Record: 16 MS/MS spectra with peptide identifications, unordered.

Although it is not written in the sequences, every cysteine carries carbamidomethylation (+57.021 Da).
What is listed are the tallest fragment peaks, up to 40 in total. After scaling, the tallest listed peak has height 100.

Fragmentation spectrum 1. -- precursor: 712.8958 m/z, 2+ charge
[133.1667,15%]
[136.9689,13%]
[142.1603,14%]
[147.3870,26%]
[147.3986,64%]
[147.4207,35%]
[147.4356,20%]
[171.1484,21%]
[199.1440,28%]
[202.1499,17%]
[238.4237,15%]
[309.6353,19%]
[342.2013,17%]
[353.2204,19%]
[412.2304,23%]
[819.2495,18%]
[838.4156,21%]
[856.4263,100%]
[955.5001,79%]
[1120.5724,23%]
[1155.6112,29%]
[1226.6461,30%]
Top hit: VVASLVGNTATAGHK, 0.90
Modifications: none | Error: -0.9 ppm | Protein match: Protein argonaute-2-like (LOC113497680, A0A7E5VYF7)
Fragment matches: 856.4263: y9 | 955.5001: y10 | 1226.6461: y13 | 1155.6112: y12 | 199.1440: b2 | 412.2304: y4 | 838.4156: y9-H2O | 171.1484: a2

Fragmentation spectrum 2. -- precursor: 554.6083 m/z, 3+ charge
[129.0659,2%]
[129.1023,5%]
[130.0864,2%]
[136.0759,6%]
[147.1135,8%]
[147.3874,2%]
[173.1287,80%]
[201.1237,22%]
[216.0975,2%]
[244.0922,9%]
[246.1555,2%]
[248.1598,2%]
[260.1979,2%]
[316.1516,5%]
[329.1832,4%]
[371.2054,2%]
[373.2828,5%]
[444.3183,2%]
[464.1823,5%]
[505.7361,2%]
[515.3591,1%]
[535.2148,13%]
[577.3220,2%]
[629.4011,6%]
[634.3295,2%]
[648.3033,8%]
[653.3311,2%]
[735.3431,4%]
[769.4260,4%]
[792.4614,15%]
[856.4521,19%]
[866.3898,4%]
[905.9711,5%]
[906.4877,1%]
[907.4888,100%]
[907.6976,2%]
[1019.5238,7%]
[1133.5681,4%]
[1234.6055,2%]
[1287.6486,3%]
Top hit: AGDIATNYSDVALSHK, 0.99
Modifications: none | Error: -1.6 ppm | Protein match: UDP-glucose 4-epimerase (LOC113494210, A0A7E5VIV4)
Fragment matches: 856.4521: y8 | 244.0922: b3 | 147.1135: y1 | 1019.5238: y9 | 136.0759: immonium Y | 129.1023: y1-H2O | 769.4260: y7 | 1133.5681: y10 | 1287.6486: y12-H2O | 371.2054: y3 | 216.0975: a3 | 653.3311: y12 2+ | 1234.6055: y11 | 130.0864: y1-NH3 | 129.0659: b2

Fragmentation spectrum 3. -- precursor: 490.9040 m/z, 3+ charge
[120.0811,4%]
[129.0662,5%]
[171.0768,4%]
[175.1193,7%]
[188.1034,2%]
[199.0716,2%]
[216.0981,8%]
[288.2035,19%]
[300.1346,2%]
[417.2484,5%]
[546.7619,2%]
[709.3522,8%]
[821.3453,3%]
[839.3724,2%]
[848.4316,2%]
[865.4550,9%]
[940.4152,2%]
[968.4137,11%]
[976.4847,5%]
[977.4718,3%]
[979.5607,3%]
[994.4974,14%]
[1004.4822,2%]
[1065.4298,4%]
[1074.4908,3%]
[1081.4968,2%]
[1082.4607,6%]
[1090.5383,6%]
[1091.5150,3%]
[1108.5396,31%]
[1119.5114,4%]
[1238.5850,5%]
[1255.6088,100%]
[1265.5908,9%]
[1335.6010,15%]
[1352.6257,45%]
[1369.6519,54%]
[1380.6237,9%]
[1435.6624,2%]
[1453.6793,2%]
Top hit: TNFNERYEELR, 0.99
Modifications: none | Error: +0.2 ppm
Fragment matches: 1255.6088: y9 | 1369.6519: y10 | 1352.6257: y10-NH3 | 1108.5396: y8 | 288.2035: y2 | 994.4974: y7 | 865.4550: y6 | 216.0981: b2 | 709.3522: y5 | 175.1193: y1 | 1090.5383: y8-H2O | 417.2484: y3 | 1238.5850: y9-NH3 | 976.4847: y7-H2O | 120.0811: immonium F | 1091.5150: y8-NH3 | 977.4718: y7-NH3 | 199.0716: b2-NH3 | 848.4316: y6-NH3 | 188.1034: a2

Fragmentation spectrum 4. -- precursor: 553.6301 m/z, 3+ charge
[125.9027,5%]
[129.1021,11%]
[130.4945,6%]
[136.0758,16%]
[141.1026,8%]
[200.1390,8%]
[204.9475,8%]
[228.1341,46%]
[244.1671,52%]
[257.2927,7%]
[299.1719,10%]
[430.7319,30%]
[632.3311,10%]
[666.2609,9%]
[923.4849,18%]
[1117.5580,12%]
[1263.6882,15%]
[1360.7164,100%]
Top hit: INAPPKDPDEQPIPK, 0.90
Modifications: none | Error: +0.6 ppm | Protein match: Coiled-coil domain-containing protein 137 isoform X1 (LOC113494874, A0A7E5VLJ1)
Fragment matches: 1360.7164: y12 | 244.1671: y2 | 228.1341: b2 | 923.4849: y8 | 129.1021: y1-H2O | 299.1719: b3 | 632.3311: y11 2+ | 200.1390: a2

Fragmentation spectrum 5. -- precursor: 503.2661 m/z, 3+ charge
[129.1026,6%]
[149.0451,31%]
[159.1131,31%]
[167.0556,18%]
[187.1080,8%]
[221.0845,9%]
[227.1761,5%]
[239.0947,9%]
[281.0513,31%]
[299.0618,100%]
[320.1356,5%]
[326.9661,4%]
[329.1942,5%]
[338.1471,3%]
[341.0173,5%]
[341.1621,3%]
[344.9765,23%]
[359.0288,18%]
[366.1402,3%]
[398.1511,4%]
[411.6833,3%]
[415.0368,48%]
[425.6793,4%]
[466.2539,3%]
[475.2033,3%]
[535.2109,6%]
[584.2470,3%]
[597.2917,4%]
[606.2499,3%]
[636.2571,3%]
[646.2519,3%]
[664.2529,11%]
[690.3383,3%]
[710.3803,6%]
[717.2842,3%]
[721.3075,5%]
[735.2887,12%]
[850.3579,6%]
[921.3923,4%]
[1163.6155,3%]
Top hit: DTKPGWLLMHPGR, 0.90
Modifications: none | Error: -0.1 ppm | Protein match: procollagen-lysine 5-dioxygenase (LOC113495745, A0A7E5VQ53)
Fragment matches: 710.3803: y6 | 329.1942: y3 | 597.2917: y5 | 466.2539: y4 | 1163.6155: y10

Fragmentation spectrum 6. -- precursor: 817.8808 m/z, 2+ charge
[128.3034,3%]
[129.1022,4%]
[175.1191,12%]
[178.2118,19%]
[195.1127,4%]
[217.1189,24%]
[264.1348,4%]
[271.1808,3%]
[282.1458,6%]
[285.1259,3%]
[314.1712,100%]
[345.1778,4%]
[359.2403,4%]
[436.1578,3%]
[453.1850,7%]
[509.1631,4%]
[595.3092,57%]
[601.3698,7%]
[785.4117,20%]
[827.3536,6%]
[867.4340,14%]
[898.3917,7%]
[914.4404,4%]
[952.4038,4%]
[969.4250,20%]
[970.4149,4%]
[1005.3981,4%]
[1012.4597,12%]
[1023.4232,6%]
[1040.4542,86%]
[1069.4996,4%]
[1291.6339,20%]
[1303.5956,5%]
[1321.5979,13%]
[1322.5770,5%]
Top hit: NSNHPYNAAAPPSPPT, 0.90
Modifications: none | Error: -0.9 ppm | Protein match: protein-serine/threonine phosphatase (LOC113501043, A0A7E5WCD4)
Fragment matches: 314.1712: y3 | 1040.4542: b10 | 595.3092: y6 | 217.1189: y2 | 969.4250: b9 | 1321.5979: b13 | 1012.4597: a10 | 898.3917: b8 | 453.1850: b4 | 282.1458: int(PPS) | 827.3536: b7 | 1023.4232: b10-NH3 | 1303.5956: b13-H2O | 952.4038: b9-NH3 | 195.1127: int(PP) | 264.1348: int(PPS-H2O) | 436.1578: b4-NH3

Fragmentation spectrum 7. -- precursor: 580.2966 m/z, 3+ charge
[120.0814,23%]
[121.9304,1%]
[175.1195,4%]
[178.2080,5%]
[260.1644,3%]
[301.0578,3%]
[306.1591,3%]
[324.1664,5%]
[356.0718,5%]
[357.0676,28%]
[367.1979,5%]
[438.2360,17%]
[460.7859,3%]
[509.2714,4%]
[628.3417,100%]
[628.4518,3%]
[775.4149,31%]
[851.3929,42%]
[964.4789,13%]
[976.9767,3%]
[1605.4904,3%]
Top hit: VHSPDLSDIFPNIER, 0.90
Modifications: none | Error: -0.4 ppm | Protein match: Inner centromere protein A isoform X1 (LOC113502905, A0A7E5WIE1)
Fragment matches: 628.3417: y5 | 851.3929: b8 | 775.4149: y6 | 120.0814: immonium F | 964.4789: b9 | 324.1664: b3 | 175.1195: y1 | 306.1591: b3-H2O

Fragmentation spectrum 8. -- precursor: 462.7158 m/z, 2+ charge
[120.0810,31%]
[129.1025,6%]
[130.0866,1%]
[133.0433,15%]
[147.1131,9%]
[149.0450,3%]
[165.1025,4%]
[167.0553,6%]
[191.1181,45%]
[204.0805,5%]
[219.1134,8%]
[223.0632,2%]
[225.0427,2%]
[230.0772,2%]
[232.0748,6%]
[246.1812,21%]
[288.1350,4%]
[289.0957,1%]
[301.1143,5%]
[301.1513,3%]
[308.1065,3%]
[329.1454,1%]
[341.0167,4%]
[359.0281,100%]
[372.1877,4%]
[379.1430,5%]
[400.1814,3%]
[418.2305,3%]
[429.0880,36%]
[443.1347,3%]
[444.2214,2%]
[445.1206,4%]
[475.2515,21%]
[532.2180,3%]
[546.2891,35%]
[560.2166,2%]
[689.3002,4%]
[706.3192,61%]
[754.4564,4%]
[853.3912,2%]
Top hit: AFCAGGDVK, 0.99
Modifications: only the fixed ones | Error: -0.1 ppm
Fragment matches: 706.3192: y7 | 191.1181: a2 | 546.2891: y6 | 120.0810: immonium F | 246.1812: y2 | 475.2515: y5 | 133.0433: immonium C(cam) | 147.1131: y1 | 219.1134: b2 | 129.1025: y1-H2O | 232.0748: int(CA) | 204.0805: int(CA-CO) | 379.1430: b3 | 301.1143: int(AGGD) | 689.3002: y7-NH3 | 308.1065: int(FC) | 418.2305: y4 | 230.0772: int(GGD) | 853.3912: y8 | 130.0866: y1-NH3 | 289.0957: int(CAG) | 329.1454: int(GGDV)

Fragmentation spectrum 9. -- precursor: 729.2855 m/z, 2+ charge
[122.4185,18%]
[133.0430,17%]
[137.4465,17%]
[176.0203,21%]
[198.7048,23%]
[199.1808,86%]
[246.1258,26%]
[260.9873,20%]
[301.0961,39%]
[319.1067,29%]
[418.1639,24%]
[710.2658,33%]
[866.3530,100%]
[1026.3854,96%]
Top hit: GTCICGVCECNK, 0.90
Modifications: only the fixed ones | Error: -0.2 ppm
Fragment matches: 866.3530: y7 | 1026.3854: y8 | 301.0961: b3-H2O | 710.2658: y5 | 319.1067: b3 | 133.0430: immonium C(cam)

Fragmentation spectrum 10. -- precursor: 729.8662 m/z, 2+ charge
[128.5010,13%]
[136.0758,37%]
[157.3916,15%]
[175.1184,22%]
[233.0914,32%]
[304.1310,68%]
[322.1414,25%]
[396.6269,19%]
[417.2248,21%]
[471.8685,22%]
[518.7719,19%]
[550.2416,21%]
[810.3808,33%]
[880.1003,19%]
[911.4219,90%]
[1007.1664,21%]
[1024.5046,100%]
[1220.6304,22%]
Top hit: YSALLTDSTNFAR, 0.90
Modifications: none | Error: +1.9 ppm | Protein match: DNA mismatch repair protein Msh2 (LOC113498334, A0A7E5W1F4)
Fragment matches: 1024.5046: y9 | 911.4219: y8 | 304.1310: b3-H2O | 136.0758: immonium Y | 810.3808: y7 | 233.0914: b2-H2O | 322.1414: b3 | 175.1184: y1

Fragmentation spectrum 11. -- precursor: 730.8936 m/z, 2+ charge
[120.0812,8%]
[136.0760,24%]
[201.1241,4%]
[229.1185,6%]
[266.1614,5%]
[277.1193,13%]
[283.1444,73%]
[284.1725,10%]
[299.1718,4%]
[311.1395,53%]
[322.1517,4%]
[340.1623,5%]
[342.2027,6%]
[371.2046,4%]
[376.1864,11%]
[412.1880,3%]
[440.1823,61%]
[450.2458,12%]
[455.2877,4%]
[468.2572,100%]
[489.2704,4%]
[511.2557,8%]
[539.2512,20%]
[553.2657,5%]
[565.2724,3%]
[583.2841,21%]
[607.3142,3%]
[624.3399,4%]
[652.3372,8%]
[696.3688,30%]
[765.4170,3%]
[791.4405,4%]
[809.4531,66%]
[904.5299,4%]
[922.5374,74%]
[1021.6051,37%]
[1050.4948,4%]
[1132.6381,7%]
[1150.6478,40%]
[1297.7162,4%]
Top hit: YFEVILIDPSHK, 0.99
Modifications: none | Error: +1.0 ppm | Protein match: Ribosomal protein L15 (LOC113505787, A0A7E5WU94)
Fragment matches: 468.2572: y4 | 922.5374: y8 | 283.1444: a2 | 809.4531: y7 | 440.1823: b3 | 311.1395: b2 | 1150.6478: y10 | 1021.6051: y9 | 696.3688: y6 | 136.0760: immonium Y | 583.2841: y5 | 539.2512: b4 | 277.1193: int(FE) | 450.2458: y4-H2O | 376.1864: int(FEV) | 284.1725: y2 | 652.3372: b5 | 120.0812: immonium F | 511.2557: a4 | 1132.6381: y10-H2O | 229.1185: int(EV) | 342.2027: int(EVI) | 266.1614: y2-H2O | 489.2704: int(FEVI) | 371.2046: y3 | 201.1241: int(EV-CO) | 322.1517: int(PSH) | 624.3399: a5 | 1297.7162: y11 | 904.5299: y8-H2O | 455.2877: int(EVIL) | 791.4405: y7-H2O | 765.4170: b6 | 565.2724: y5-H2O | 412.1880: a3

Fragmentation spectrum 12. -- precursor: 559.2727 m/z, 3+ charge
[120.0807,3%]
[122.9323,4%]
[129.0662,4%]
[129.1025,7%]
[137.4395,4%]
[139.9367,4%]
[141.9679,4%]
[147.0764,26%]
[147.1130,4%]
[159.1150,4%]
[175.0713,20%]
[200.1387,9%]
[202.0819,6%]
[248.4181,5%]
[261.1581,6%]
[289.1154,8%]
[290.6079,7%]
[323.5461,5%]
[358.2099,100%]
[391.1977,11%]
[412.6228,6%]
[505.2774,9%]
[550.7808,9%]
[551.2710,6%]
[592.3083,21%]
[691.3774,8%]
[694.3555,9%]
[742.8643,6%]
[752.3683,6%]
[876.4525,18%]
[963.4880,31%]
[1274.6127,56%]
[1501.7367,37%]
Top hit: SSNLSSHSGQVSFPGGK, 0.99
Modifications: none | Error: +0.1 ppm
Fragment matches: 358.2099: y4 | 1274.6127: y13 | 1501.7367: y15 | 963.4880: y10 | 147.0764: a2 | 592.3083: y6 | 175.0713: b2 | 876.4525: y9 | 505.2774: y5 | 694.3555: y14 2+ | 550.7808: y11 2+ | 289.1154: b3 | 691.3774: y7 | 129.1025: y1-H2O | 742.8643: y15-NH3 2+ | 261.1581: y3 | 202.0819: int(SN) | 147.1130: y1 | 120.0807: immonium F

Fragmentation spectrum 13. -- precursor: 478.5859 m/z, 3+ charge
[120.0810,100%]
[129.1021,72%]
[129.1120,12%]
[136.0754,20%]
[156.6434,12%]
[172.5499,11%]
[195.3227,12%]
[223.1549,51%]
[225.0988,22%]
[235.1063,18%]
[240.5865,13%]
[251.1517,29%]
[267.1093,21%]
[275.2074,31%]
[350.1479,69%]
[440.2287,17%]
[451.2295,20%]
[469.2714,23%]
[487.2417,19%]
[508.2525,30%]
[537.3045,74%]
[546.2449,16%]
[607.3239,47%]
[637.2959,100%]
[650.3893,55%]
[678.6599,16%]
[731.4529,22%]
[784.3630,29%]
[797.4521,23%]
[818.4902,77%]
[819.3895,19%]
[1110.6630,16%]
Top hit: HEALGEFIFDKK, 0.99
Modifications: none | Error: +0.6 ppm | Protein match: Ferritin heavy chain (Fer1HCH, A0A7E5WTY7)
Fragment matches: 637.2959: b6 | 120.0810: immonium F | 537.3045: y4 | 129.1021: y1-H2O | 650.3893: y5 | 275.2074: y2 | 508.2525: b5 | 784.3630: b7 | 797.4521: y6 | 267.1093: b2 | 451.2295: b4

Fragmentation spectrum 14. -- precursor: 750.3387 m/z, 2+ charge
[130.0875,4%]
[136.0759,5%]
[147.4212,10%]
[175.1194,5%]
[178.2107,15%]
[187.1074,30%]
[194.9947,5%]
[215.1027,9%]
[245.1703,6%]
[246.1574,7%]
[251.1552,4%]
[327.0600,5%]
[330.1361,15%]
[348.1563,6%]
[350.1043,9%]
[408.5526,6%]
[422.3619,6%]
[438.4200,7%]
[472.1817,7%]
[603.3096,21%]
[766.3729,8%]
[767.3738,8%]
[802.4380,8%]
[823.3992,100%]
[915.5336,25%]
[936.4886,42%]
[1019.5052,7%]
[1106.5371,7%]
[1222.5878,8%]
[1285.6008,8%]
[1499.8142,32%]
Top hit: DVDSM[Oxidation]LGYVEEAR, 0.99
Modifications: oxidation on M5 | Error: +1.2 ppm
Fragment matches: 823.3992: y7 | 936.4886: y8 | 187.1074: a2 | 603.3096: y5 | 330.1361: b3 | 350.1043: int(DSM[Oxidation]) | 215.1027: b2 | 766.3729: y6 | 246.1574: y2 | 175.1194: y1 | 136.0759: immonium Y

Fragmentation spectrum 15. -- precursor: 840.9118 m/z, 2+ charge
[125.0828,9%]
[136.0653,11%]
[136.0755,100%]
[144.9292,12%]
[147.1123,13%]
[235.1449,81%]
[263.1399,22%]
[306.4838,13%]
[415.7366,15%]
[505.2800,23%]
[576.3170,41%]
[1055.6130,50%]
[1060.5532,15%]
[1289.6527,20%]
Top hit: VYENDEEILANMLK, 0.90
Modifications: none | Error: +0.8 ppm | Protein match: Tigger transposable element-derived protein 4-like (LOC113498680, A0A7E5W1U6)
Fragment matches: 136.0755: immonium Y | 235.1449: a2 | 576.3170: y5 | 505.2800: y4 | 263.1399: b2 | 1289.6527: y11 | 1060.5532: y9 | 147.1123: y1

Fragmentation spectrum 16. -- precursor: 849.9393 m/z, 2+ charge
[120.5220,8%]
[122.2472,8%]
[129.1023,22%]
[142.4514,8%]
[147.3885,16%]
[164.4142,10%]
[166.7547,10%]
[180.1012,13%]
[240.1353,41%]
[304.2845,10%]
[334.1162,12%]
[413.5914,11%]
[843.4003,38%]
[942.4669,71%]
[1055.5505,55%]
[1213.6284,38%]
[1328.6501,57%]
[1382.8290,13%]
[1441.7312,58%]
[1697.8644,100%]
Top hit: EKLDSAIVYDRDFK, 0.90
Modifications: none | Error: +0.9 ppm | Protein match: Ribonucleoside-diphosphate reductase (LOC113497121, A0A7E5VVK6)
Fragment matches: 942.4669: y7 | 1441.7312: y12 | 1328.6501: y11 | 1055.5505: y8 | 240.1353: b2-H2O | 1213.6284: y10 | 843.4003: y6 | 129.1023: y1-H2O

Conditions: Organisms in this study: Spodoptera frugiperda and Trichoplusia ni. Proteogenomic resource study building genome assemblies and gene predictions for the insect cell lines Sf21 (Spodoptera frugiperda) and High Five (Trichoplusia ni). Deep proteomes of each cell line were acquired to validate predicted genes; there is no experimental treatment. Digestion enzyme: trypsin. The peak lists were processed by MaxQuant, which moves fragments of known charge to their 1+ m/z.